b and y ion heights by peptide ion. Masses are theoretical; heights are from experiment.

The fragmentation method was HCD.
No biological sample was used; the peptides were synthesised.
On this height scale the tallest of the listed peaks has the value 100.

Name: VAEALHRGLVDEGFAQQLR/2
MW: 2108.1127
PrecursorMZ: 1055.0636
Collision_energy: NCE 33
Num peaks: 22
171.113 3 b2
175.119 33 y1
288.203 3 y2
300.155 4 b3
371.193 9 b4
615.357 3 y5
621.336 4 b6
744.900 3 y13 2+
747.889 4 b14 2+
777.437 16 b7
783.407 4 b15 2+
813.429 3 y14 2+
819.447 29 y7
847.436 4 b16 2+
905.490 45 y16 2+
911.466 5 b17 2+
948.490 100 y8
1063.517 10 y9
1161.637 76 b11
1290.680 11 b12
1332.691 22 y12
1494.770 4 b14

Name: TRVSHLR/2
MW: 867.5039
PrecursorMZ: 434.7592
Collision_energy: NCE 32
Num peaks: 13
175.119 100 y1
258.156 12 b2
288.203 9 y2
291.161 21 b5 2+
306.185 4 y5 2+
347.703 5 b6 2+
384.235 12 y6 2+
425.262 6 y3
444.257 3 b4
512.294 31 y4
581.315 43 b5
611.362 50 y5
694.399 28 b6

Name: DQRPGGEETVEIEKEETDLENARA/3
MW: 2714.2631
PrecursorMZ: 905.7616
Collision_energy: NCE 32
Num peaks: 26
244.093 10 b2
400.194 25 b3
431.236 20 y4
485.715 41 b9 2+
535.249 14 b10 2+
560.279 24 y5
599.770 29 b11 2+
638.312 46 y11 2+
673.363 61 y6
702.834 27 y12 2+
740.332 17 b7
759.376 20 y13 2+
788.390 49 y7
849.402 42 b15 2+
869.375 27 b8
889.437 66 y8
913.924 17 b16 2+
970.422 34 b9
1018.480 88 y9
1069.491 47 b10
1147.523 100 y10
1158.546 15 y21 2+
1198.533 75 b11
1275.618 36 y11
1311.618 22 b12
1440.660 24 b13